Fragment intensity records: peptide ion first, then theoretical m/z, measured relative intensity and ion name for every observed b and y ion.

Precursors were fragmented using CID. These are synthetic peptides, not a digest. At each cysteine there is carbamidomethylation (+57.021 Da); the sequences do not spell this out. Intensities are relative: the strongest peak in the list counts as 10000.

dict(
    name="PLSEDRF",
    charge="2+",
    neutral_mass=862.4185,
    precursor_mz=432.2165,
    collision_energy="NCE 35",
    ions=[
    (166.086,3899,"y1"),
    (211.144,2100,"b2"),
    (298.176,400,"b3"),
    (322.187,600,"y2"),
    (327.148,600,"y5^2+"),
    (349.677,3601,"b6^2+"),
    (383.690,200,"y6^2+"),
    (437.214,300,"y3"),
    (542.246,300,"b5"),
    (566.257,700,"y4"),
    (653.289,10000,"y5"),
    (698.347,7798,"b6"),
    (766.373,1300,"y6")
]
)

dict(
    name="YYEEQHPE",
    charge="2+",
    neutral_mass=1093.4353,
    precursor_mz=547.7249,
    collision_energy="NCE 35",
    ions=[
    (245.113,700,"y2"),
    (327.134,3101,"b2"),
    (382.172,1100,"y3"),
    (456.177,1200,"b3"),
    (466.193,400,"y7^2+"),
    (474.198,100,"b7^2+"),
    (510.231,1200,"y4"),
    (585.219,600,"b4"),
    (639.273,1700,"y5"),
    (713.278,400,"b5"),
    (768.316,10000,"y6"),
    (850.337,600,"b6"),
    (931.379,1000,"y7")
]
)

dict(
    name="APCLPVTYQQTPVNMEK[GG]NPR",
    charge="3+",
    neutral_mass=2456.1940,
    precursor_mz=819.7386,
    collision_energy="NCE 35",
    ions=[
    (272.172,700,"y2"),
    (314.680,200,"y4^2+"),
    (329.128,1300,"b3"),
    (379.201,200,"y5^2+"),
    (386.215,1000,"y3"),
    (442.212,3601,"b4"),
    (444.721,300,"y6^2+"),
    (501.743,600,"y7^2+"),
    (539.265,300,"b5"),
    (551.277,100,"y8^2+"),
    (599.803,4199,"y9^2+"),
    (628.353,1400,"y4"),
    (638.333,1600,"b6"),
    (650.327,1100,"y10^2+"),
    (714.357,700,"y11^2+"),
    (739.381,1300,"b7"),
    (757.395,2000,"y5"),
    (778.386,600,"y12^2+"),
    (859.918,500,"y13^2+"),
    (888.436,1200,"y6"),
    (902.444,1100,"b8"),
    (910.441,2100,"y14^2+"),
    (959.976,600,"y15^2+"),
    (1002.479,1899,"y7"),
    (1008.502,10000,"y16^2+"),
    (1030.503,900,"b9"),
    (1036.501,100,"b17^2+"),
    (1065.044,2600,"y17^2+"),
    (1101.547,300,"y8"),
    (1142.048,200,"b19^2+"),
    (1145.059,1700,"y18^2+"),
    (1158.561,700,"b10"),
    (1198.600,4199,"y9"),
    (1259.609,1801,"b11"),
    (1299.647,700,"y10"),
    (1427.706,200,"y11"),
    (1455.730,300,"b13")
]
)

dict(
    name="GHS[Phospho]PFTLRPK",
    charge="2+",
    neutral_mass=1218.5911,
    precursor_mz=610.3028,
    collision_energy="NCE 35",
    ions=[
    (195.088,1801,"b2"),
    (244.166,1300,"y2"),
    (303.607,100,"b5^2+"),
    (362.086,1700,"b3"),
    (381.237,200,"y6^2+"),
    (400.267,1200,"y3"),
    (410.673,100,"b7^2+"),
    (429.763,1000,"y7^2+"),
    (459.139,1899,"b4"),
    (488.724,700,"b8^2+"),
    (513.351,2000,"y4"),
    (537.250,200,"b9^2+"),
    (581.792,2000,"y9^2+"),
    (614.398,200,"y5"),
    (707.255,300,"b6"),
    (761.467,600,"y6"),
    (820.339,700,"b7"),
    (858.520,10000,"y7"),
    (976.440,1600,"b8"),
    (1025.518,1700,"y8"),
    (1073.493,200,"b9")
]
)

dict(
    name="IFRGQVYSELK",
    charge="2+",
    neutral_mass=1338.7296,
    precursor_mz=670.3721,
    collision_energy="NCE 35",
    ions=[
    (260.197,2500,"y2"),
    (261.160,300,"b2"),
    (389.239,300,"y3"),
    (417.261,500,"b3"),
    (432.740,100,"b7^2+"),
    (474.282,200,"b4"),
    (476.271,1200,"y4"),
    (540.296,600,"y9^2+"),
    (597.319,300,"b10^2+"),
    (602.341,500,"b5"),
    (613.830,600,"y10^2+"),
    (639.335,1400,"y5"),
    (701.409,1600,"b6"),
    (738.403,400,"y6"),
    (864.473,2200,"b7"),
    (866.462,200,"y7"),
    (923.483,1400,"y8"),
    (951.505,1200,"b8"),
    (1079.584,200,"y9"),
    (1080.547,10000,"b9"),
    (1193.631,4500,"b10")
]
)

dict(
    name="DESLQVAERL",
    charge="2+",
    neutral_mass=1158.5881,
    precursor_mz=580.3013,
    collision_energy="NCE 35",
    ions=[
    (245.077,600,"b2"),
    (288.203,900,"y2"),
    (332.109,400,"b3"),
    (417.246,1300,"y3"),
    (445.193,700,"b4"),
    (458.267,400,"y8^2+"),
    (488.283,2800,"y4"),
    (514.754,10000,"b9^2+"),
    (587.351,1700,"y5"),
    (672.320,1400,"b6"),
    (715.410,2600,"y6"),
    (743.357,800,"b7"),
    (828.494,500,"y7"),
    (872.400,700,"b8"),
    (915.526,1200,"y8"),
    (1028.501,400,"b9")
]
)

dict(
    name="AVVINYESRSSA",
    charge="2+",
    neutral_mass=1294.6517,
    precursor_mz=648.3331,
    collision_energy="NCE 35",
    ions=[
    (264.119,400,"y3"),
    (270.181,700,"b3"),
    (318.651,300,"y6^2+"),
    (383.265,700,"b4"),
    (400.183,400,"y7^2+"),
    (420.220,1000,"y4"),
    (457.204,300,"y8^2+"),
    (497.308,1200,"b5"),
    (507.252,1801,"y5"),
    (513.746,1100,"y9^2+"),
    (516.777,1400,"b9^2+"),
    (560.293,2900,"b10^2+"),
    (563.280,1600,"y10^2+"),
    (603.809,10000,"b11^2+"),
    (612.815,4299,"y11^2+"),
    (636.295,2100,"y6"),
    (660.372,700,"b6"),
    (789.414,700,"b7"),
    (799.358,1600,"y7"),
    (876.446,600,"b8"),
    (913.401,2600,"y8"),
    (1026.485,1300,"y9"),
    (1032.547,1400,"b9"),
    (1119.579,1000,"b10"),
    (1125.553,500,"y10")
]
)

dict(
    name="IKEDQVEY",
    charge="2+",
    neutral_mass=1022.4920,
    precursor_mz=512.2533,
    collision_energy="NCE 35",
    ions=[
    (182.081,3572,"y1"),
    (242.186,893,"b2"),
    (311.124,1071,"y2"),
    (357.195,714,"b6^2+"),
    (371.229,714,"b3"),
    (410.192,179,"y3"),
    (421.716,10000,"b7^2+"),
    (455.711,2678,"y7^2+"),
    (486.256,536,"b4"),
    (538.251,357,"y4"),
    (614.314,179,"b5"),
    (653.278,536,"y5"),
    (713.383,5356,"b6"),
    (782.320,2322,"y6"),
    (842.425,4644,"b7"),
    (910.415,357,"y7")
]
)

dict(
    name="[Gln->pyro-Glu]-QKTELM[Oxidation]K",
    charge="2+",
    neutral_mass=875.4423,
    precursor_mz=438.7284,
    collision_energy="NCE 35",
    ions=[
    (147.113,700,"y1"),
    (240.134,2000,"b2"),
    (292.158,1600,"b5^2+"),
    (294.148,900,"y2"),
    (319.165,200,"y5^2+"),
    (341.182,800,"b3"),
    (365.676,400,"b6^2+"),
    (383.212,500,"y6^2+"),
    (407.232,10000,"y3"),
    (470.225,700,"b4"),
    (536.275,1400,"y4"),
    (583.309,700,"b5"),
    (637.323,2600,"y5"),
    (730.344,700,"b6")
]
)

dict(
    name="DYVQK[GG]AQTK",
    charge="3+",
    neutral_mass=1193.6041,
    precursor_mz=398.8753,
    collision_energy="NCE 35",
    ions=[
    (147.113,100,"y1"),
    (224.132,200,"y4^2+"),
    (248.160,500,"y2"),
    (279.098,2400,"b2"),
    (345.201,3301,"y5^2+"),
    (374.685,700,"b5^2+"),
    (376.219,800,"y3"),
    (378.166,1801,"b3"),
    (409.230,1200,"y6^2+"),
    (410.203,200,"b6^2+"),
    (447.256,1801,"y4"),
    (458.764,10000,"y7^2+"),
    (474.233,200,"b7^2+"),
    (506.225,400,"b4"),
    (524.757,200,"b8^2+"),
    (540.296,700,"y8^2+"),
    (689.394,200,"y5")
]
)

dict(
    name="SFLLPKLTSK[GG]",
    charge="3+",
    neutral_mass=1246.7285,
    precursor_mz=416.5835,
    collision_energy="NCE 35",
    ions=[
    (225.121,100,"y3^2+"),
    (235.108,3899,"b2"),
    (261.156,300,"y1"),
    (348.192,2000,"b3"),
    (394.237,8301,"y6^2+"),
    (400.257,200,"b7^2+"),
    (449.235,200,"y3"),
    (450.781,3799,"b8^2+"),
    (461.276,800,"b4"),
    (507.321,10000,"y8^2+"),
    (558.329,100,"b5"),
    (580.856,100,"y9^2+"),
    (787.467,1700,"y6")
]
)

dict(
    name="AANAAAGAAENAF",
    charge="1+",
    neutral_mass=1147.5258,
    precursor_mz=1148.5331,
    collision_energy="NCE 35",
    ions=[
    (527.257,200,"b7"),
    (598.294,600,"b8"),
    (669.331,900,"b9"),
    (679.305,900,"y7"),
    (750.342,1100,"y8"),
    (798.374,1600,"b10"),
    (821.379,400,"y9"),
    (892.416,200,"y10"),
    (912.417,1600,"b11"),
    (983.454,10000,"b12"),
    (1006.459,300,"y11")
]
)

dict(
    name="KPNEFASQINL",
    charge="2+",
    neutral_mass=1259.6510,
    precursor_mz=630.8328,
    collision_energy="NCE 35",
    ions=[
    (226.155,300,"b2"),
    (246.145,2900,"y2"),
    (340.198,100,"b3"),
    (359.229,1100,"y3"),
    (451.722,600,"b8^2+"),
    (469.241,1100,"b4"),
    (487.287,500,"y4"),
    (508.264,2000,"b9^2+"),
    (565.285,4399,"b10^2+"),
    (574.320,1500,"y5"),
    (616.309,1200,"b5"),
    (645.357,300,"y6"),
    (687.346,3101,"b6"),
    (774.378,1500,"b7"),
    (792.425,500,"y7"),
    (902.437,4399,"b8"),
    (1015.521,10000,"b9"),
    (1035.510,200,"y9"),
    (1129.564,300,"b10")
]
)